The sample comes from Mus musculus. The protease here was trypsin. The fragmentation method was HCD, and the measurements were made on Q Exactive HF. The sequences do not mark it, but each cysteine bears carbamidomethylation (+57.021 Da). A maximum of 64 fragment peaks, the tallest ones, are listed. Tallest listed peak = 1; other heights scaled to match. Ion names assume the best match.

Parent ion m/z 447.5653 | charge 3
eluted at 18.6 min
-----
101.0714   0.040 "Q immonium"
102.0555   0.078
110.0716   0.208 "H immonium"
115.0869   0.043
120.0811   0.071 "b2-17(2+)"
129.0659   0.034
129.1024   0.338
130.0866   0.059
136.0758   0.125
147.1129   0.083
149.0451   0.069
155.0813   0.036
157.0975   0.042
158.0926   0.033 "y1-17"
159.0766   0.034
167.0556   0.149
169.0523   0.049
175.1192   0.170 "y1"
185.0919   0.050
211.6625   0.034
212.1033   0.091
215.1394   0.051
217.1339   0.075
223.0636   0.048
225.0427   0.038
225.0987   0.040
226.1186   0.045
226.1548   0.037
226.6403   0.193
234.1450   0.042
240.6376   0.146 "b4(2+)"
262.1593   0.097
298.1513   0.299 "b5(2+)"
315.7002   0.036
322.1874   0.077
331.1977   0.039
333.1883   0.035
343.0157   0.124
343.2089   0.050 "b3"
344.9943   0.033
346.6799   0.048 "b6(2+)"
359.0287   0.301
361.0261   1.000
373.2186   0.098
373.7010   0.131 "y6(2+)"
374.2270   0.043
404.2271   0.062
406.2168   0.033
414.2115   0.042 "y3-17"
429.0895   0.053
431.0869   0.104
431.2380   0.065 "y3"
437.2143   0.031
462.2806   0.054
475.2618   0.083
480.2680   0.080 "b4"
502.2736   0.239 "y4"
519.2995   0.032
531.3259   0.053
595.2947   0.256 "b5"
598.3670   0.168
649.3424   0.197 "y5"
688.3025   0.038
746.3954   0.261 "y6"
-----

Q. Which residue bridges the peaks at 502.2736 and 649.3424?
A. The two peaks differ by 147.0688; this matches phenylalanine (F), residue mass 147.0684.

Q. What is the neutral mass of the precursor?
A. (m/z − 1.00728) × 3 = 1339.674 Da.

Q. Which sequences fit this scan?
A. RVSHDPFAQQR (0.99)